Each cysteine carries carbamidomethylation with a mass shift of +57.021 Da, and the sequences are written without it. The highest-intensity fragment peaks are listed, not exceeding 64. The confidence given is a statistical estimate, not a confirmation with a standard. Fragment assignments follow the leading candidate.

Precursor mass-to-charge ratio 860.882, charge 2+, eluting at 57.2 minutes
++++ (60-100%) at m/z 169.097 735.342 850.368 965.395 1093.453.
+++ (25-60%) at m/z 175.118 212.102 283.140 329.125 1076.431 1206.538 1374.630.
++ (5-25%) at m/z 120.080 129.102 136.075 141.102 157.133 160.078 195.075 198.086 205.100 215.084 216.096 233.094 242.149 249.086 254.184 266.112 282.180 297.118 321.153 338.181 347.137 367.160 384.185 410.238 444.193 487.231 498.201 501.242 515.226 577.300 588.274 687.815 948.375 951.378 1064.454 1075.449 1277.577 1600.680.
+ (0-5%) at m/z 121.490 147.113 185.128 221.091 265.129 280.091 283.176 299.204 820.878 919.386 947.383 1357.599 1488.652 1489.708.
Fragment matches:
mz,ion
175.12,y1 +R
338.18,y2 +Y
501.24,y3 +Y
588.27,y4 +S
735.34,y5 +F
850.37,y6 +D
965.40,y7 +N[Deamidated]
1093.45,y8 +Q
1206.54,y9 +I
1277.58,y10 +A
1374.63,y11 +P
687.82,y11²⁺
233.09,b2 +MT
347.14,b3 +N
444.19,b4 +P
515.23,b5 +A
321.15,y2-NH3
947.38,y7-H2O
948.38,y7-NH3
1075.45,y8-H2O
1076.43,y8-NH3
1357.60,y11-NH3
215.08,b2-H2O
329.13,b3-H2O
498.20,b5-NH3
205.10,a2
487.23,a5
141.10,int PA-CO
157.13,int AI-CO
169.10,int PA
185.13,int AI
198.09,int TN-H2O
212.10,int NP
216.10,int TN
242.15,int IQ
282.18,int PAI
283.14,int NPA
384.19,int TNPA
410.24,int PAIQ
120.08,immonium F
136.08,immonium Y
First choice: MTNPAIQN[Deamidated]DFSYYR
Certainty: 99%
Modified residues: deamidation on N8
Elemental formula: C76H109N19O25S
Share of listed intensity explained: 87%
Cleavages seen: 12 of 13
Source protein: CYFIP-related Rac1 interactor B (Cyrib, Q921M7)
Protein positions: 147-160
Species: Mus musculus

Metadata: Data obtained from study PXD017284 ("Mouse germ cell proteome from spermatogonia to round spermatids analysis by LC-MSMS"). Sample organism: Mus musculus. Cleavage enzyme: trypsin. Run on Q Exactive HF, fragmented with HCD.